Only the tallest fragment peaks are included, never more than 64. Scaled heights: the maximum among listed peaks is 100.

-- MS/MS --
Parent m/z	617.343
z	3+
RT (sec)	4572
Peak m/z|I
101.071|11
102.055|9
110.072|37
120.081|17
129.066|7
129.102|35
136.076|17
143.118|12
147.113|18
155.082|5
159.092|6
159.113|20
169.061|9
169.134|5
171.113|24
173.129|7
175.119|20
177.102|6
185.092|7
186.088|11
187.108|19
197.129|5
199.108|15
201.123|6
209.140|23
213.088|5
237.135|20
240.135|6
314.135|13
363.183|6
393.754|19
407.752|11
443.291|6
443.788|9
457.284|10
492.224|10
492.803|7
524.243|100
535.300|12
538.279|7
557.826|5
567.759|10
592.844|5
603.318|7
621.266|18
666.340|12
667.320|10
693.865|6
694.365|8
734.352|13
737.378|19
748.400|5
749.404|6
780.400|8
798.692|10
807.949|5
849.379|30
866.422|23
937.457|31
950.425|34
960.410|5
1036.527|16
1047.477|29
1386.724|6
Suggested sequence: HVVKPGPVVAEAMFVNR (confidence 99%)
Elemental formula: C84H136N24O21S | Theoretical neutral mass: 1849.0033 Da | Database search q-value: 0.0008 | Neutral mass: 1849.007 Da | Stretches of unproven order: H1-V2, V3-K4, P5-V8, F14-N16
Matched peaks: 175.119 [y1], 535.300 [y4], 666.340 [y5], 737.378 [y6], 866.422 [y7], 937.457 [y8], 1036.527 [y9], 1386.724 [y13], 693.865 [y13^2+], 237.135 [b2], 407.752 [b8^2+], 457.284 [b9^2+], 492.803 [b10^2+], 592.844 [b12^2+], 749.404 [y14-NH3^2+], 209.140 [a2], 102.055 [E immonium], 110.072 [H immonium], 120.081 [F immonium], 694.365 [y13^2+ M+1]

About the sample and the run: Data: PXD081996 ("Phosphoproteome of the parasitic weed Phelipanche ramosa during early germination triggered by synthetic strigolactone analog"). Proteins were cut into peptides with trypsin. Fragmentation by HCD; spectra measured on Orbitrap Exploris 240.